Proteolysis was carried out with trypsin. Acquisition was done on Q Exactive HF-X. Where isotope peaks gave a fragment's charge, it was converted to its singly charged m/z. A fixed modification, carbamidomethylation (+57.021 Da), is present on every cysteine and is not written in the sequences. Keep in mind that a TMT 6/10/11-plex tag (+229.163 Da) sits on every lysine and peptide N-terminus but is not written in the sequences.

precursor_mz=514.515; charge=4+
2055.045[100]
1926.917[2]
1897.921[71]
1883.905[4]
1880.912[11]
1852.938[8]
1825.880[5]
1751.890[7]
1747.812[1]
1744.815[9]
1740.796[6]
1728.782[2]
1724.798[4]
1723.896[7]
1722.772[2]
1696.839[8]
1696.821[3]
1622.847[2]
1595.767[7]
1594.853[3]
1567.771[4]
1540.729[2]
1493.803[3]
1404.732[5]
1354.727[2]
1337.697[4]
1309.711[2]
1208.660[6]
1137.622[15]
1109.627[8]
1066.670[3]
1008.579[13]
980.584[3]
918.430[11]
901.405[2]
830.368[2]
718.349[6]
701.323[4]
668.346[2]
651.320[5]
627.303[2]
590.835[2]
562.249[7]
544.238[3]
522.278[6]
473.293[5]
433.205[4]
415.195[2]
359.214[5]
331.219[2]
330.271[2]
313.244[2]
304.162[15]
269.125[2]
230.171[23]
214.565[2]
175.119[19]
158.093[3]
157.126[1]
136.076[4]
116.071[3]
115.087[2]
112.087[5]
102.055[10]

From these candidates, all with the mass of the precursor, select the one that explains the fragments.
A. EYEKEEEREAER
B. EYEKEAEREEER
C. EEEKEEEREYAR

Option B. The counts of b and y ions that match are 12 for A, 18 for B and 5 for C.

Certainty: 0.99
Peak labels: precursor at 2055.045, whole tag at 230.171, y1 at 175.119, b5 at 1137.622, y2 at 304.162, b4 at 1008.579, y7 at 918.430, immonium E at 102.055, a5 at 1109.627, y11 at 1696.839, y4 at 562.249, a10 at 1723.896, b10 at 1751.890, b2 at 522.278, b6 at 1208.660, y5 at 718.349, y9 at 1404.732, b1 at 359.214, immonium R-NH3 at 112.087, b3 at 651.320, y3 at 433.205, b7 at 1337.697, y5-NH3 at 701.323, immonium Y at 136.076, y1-NH3 at 158.093, y4-H2O at 544.238, b8 at 1493.803, a9 at 1594.853, a4 at 980.584, a1 at 331.219, y6-NH3 at 830.368, y7-NH3 at 901.405, y3-H2O at 415.195, b9 at 1622.847, a7 at 1309.711